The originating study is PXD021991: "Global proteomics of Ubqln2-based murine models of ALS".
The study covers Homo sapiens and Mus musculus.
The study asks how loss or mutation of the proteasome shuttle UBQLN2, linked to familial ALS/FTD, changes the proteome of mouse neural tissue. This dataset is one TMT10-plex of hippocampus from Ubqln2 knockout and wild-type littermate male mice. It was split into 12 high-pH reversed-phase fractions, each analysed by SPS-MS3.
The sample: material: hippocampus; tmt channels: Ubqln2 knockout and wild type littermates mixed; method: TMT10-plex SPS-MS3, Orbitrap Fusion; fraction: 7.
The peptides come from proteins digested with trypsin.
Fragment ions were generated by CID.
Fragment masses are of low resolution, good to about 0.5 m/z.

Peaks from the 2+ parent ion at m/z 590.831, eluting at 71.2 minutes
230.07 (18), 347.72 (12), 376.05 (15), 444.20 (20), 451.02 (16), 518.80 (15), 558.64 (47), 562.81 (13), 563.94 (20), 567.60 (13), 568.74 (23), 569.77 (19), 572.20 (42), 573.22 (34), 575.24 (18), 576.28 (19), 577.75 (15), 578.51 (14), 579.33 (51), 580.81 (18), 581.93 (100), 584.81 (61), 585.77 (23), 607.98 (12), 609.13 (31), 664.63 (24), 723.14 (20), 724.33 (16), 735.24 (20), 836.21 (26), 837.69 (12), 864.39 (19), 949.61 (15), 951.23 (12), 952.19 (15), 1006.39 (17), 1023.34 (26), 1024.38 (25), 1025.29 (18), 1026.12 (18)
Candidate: [+229.1629]-SYENLLGR, firm
Theoretical neutral mass: 1179.6451 Da
Explained intensity: 27%
Cleavages seen: 5 of 7
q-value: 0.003
Precursor neutral mass: 1179.647 Da
Annotated peaks:
572.20,y5
581.93,parent-H2O²⁺
609.13,b3
723.14,b4
836.21,b5
864.39,y7
1006.39,b7